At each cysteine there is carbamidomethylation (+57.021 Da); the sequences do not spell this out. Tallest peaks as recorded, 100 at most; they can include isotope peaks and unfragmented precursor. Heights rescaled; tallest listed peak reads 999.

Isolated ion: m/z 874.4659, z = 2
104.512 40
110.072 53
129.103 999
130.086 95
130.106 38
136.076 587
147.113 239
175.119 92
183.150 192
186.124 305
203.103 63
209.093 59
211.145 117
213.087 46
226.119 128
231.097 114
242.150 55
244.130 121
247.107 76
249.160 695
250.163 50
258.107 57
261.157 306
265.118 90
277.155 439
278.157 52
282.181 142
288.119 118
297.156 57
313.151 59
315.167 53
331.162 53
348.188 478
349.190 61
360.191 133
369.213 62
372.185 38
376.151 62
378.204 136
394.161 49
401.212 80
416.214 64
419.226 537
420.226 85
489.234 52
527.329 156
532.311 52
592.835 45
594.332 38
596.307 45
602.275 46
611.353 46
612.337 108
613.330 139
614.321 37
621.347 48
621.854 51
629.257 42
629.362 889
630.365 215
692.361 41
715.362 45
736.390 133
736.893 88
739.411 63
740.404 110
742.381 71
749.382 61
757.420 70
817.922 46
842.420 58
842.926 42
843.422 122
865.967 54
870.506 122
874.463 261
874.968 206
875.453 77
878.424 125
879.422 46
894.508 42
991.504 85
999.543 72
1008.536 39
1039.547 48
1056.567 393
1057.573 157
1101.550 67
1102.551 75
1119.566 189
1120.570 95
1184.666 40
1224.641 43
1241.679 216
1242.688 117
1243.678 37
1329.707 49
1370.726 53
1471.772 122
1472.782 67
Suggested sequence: IYTEGKGELQPIASNK - 99%
PTMs: none
Molecular formula: C77H126N20O26
Calculated mass: 1746.9152 Da
Bond coverage: 15 of 15
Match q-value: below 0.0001
Source protein: Outer membrane protein A (ompA, A0ABR4RD08)
Position in protein: 131-146
Measured neutral mass: 1746.917 Da
Annotated peaks:
y1-H2O: 129.103
y1-NH3: 130.086
y1-H2O 13C: 130.106
imm(Y): 136.076
y1: 147.113
internal PI-CO: 183.150
internal GK: 186.124
internal TE-CO: 203.103
internal PI: 211.145
internal TE-H2O: 213.087
internal QP: 226.119
internal TE: 231.097
internal LQ: 242.150
y2-NH3: 244.130
internal YT-H2O: 247.107
a2: 249.160
a2 13C: 250.163
y2: 261.157
internal YT: 265.118
b2: 277.155
b2 13C: 278.157
internal PIA: 282.181
internal TEG: 288.119
internal EGK-H2O: 297.156
internal EGK: 315.167
y3-NH3: 331.162
y3: 348.188
y3 13C: 349.190
b3-H2O: 360.191
internal PIAS: 369.213
internal EGKG: 372.185
internal YTE-H2O: 376.151
b3: 378.204
internal YTE: 394.161
y4-H2O: 401.212
internal TEGK: 416.214
y4: 419.226
y4 13C: 420.226
b4-H2O: 489.234
y5: 532.311
y11²⁺: 592.835
y6-H2O: 611.353
y6-NH3: 612.337
y12²⁺: 621.347
y12²⁺ 13C: 621.854
y6: 629.362
y6 13C: 630.365
b6: 692.361
y14²⁺: 736.390
y14²⁺ 13C: 736.893
y7-H2O: 739.411
b7: 749.382
y7: 757.420
y15²⁺: 817.922
y8: 870.506
precursor²⁺: 874.463
precursor²⁺ 13C: 874.968
b8: 878.424
b8 13C: 879.422
b9: 991.504
y9: 999.543
y10-NH3: 1039.547
y10: 1056.567
y10 13C: 1057.573
b10-H2O: 1101.550
b10-NH3: 1102.551
b10: 1119.566
b10 13C: 1120.570
y11: 1184.666
y12: 1241.679
y12 13C: 1242.688
b12: 1329.707
y13: 1370.726
y14: 1471.772
y14 13C: 1472.782

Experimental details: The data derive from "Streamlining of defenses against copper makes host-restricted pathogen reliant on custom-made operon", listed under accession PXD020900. Species of origin: Bordetella bronchiseptica. Sample conditions: material: cells; medium: Stainer-Scholte medium. Enzymatic digestion was performed using trypsin. Which instrument? Q Exactive.